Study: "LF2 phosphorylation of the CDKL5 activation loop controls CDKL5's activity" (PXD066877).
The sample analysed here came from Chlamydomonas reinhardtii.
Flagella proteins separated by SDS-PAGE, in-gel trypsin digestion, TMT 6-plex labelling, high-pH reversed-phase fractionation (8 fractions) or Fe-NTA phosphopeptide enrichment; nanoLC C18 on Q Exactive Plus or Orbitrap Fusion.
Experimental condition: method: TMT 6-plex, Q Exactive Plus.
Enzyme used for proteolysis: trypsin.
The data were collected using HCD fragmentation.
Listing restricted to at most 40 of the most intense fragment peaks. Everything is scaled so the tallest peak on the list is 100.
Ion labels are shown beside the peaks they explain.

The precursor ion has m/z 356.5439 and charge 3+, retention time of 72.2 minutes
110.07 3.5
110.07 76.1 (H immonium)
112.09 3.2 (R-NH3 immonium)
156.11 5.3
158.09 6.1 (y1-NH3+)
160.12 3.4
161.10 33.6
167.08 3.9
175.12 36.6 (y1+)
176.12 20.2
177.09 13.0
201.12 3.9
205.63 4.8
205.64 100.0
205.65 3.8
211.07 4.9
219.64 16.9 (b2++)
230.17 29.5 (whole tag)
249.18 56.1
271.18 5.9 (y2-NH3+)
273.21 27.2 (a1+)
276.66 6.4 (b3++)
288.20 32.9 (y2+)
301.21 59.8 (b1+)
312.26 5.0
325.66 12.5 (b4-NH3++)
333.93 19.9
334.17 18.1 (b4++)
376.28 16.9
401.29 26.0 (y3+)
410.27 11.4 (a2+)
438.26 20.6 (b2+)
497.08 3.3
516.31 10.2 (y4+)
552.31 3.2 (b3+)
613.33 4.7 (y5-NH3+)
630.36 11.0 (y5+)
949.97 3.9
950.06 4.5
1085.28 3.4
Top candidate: [TMT6plex]-AHNDLIR
Confidence in the match: 99%
Runners-up: none
PTMs: a TMT 6/10/11-plex tag on the N-terminus | Chemical formula: C43[13C]4H79N14[15N]O13 | Matched intensity: 57% | Bond coverage: 6 of 6 | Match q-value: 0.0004 | Observed mass: 1066.610 Da